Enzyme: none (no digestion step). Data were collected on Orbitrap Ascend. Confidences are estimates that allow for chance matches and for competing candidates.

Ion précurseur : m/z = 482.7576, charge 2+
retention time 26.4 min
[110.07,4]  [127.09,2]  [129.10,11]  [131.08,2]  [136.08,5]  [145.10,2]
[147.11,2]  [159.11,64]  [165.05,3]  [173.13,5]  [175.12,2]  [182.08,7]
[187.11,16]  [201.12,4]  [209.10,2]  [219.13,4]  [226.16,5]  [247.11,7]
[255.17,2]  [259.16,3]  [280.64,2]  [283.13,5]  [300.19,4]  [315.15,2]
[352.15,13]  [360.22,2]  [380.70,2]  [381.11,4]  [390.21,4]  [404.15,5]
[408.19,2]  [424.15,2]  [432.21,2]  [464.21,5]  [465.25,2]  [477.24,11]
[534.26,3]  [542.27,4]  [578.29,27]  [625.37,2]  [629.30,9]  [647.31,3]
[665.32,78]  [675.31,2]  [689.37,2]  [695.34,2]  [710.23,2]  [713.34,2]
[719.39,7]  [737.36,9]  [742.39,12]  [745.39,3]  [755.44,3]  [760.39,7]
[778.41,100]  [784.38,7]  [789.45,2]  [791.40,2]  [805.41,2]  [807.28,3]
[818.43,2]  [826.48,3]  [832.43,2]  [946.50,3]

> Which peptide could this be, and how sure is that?
1. SVLSTSTNR 99%

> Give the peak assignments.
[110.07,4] [unknown]  [127.09,2] [unknown]  [129.10,11] [unknown]  [131.08,2] [unknown]  [136.08,5] [unknown]  [145.10,2] [unknown]
[147.11,2] [unknown]  [159.11,64] [a2]  [165.05,3] [unknown]  [173.13,5] [int LS-CO]  [175.12,2] [y1]  [182.08,7] [unknown]
[187.11,16] [b2]  [201.12,4] [int LS]  [209.10,2] [unknown]  [219.13,4] [unknown]  [226.16,5] [unknown]  [247.11,7] [unknown]
[255.17,2] [unknown]  [259.16,3] [unknown]  [280.64,2] [y5-H2O²⁺]  [283.13,5] [unknown]  [300.19,4] [b3]  [315.15,2] [unknown]
[352.15,13] [unknown]  [360.22,2] [unknown]  [380.70,2] [y7-H2O²⁺]  [381.11,4] [unknown]  [390.21,4] [y3]  [404.15,5] [unknown]
[408.19,2] [unknown]  [424.15,2] [unknown]  [432.21,2] [unknown]  [464.21,5] [unknown]  [465.25,2] [unknown]  [477.24,11] [y4]
[534.26,3] [unknown]  [542.27,4] [unknown]  [578.29,27] [y5]  [625.37,2] [unknown]  [629.30,9] [unknown]  [647.31,3] [y6-H2O]
[665.32,78] [y6]  [675.31,2] [unknown]  [689.37,2] [unknown]  [695.34,2] [unknown]  [710.23,2] [unknown]  [713.34,2] [unknown]
[719.39,7] [unknown]  [737.36,9] [unknown]  [742.39,12] [unknown]  [745.39,3] [unknown]  [755.44,3] [unknown]  [760.39,7] [y7-H2O]
[778.41,100] [y7]  [784.38,7] [unknown]  [789.45,2] [unknown]  [791.40,2] [unknown]  [805.41,2] [unknown]  [807.28,3] [unknown]
[818.43,2] [unknown]  [826.48,3] [unknown]  [832.43,2] [unknown]  [946.50,3] [unknown]
Another precursor seems to contribute: SSKEPPSAY (2+, m/z 483.23): y1 182.08, b4 432.21, y5 534.26, b7 713.34, b8 784.38, y7 791.40